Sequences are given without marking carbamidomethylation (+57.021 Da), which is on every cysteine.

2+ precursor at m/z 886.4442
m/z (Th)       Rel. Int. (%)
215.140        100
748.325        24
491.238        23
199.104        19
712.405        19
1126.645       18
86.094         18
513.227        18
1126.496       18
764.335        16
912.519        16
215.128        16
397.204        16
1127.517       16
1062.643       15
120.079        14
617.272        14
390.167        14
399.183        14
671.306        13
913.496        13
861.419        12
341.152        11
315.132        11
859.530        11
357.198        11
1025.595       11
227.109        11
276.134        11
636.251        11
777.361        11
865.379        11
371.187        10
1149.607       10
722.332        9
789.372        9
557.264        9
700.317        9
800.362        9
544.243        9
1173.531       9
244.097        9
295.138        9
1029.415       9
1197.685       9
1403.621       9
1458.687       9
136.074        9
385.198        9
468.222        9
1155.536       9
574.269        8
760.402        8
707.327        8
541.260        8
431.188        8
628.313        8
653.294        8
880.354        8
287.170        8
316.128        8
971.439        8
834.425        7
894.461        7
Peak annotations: 215.140 -> y2, 557.264 -> b6, 671.306 -> b7, 1173.531 -> b11, 1458.687 -> b14, 653.294 -> b7-H2O, 880.354 -> b9-NH3, 1155.536 -> b11-H2O, 315.132 -> internal AEN, 390.167 -> internal PEY, 86.094 -> immonium L/I, 136.074 -> immonium Y
Best match: GTPTAENPEYLGLDVPV
Posterior probability: 90%
Close rivals: nothing close
PTMs: none; Precursor mass error: +3.5 ppm; Share of listed intensity explained: 26%; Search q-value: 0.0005; Protein: Receptor tyrosine-protein kinase erbB-2 (ERBB2, P04626); Protein's organism: Homo sapiens

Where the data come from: Origin (species): Homo sapiens. Conditions of this sample: material: induced pluripotent stem cells; strain: 32R1-P32. The peptides result from digestion with trypsin. Data acquired on TripleTOF 5600.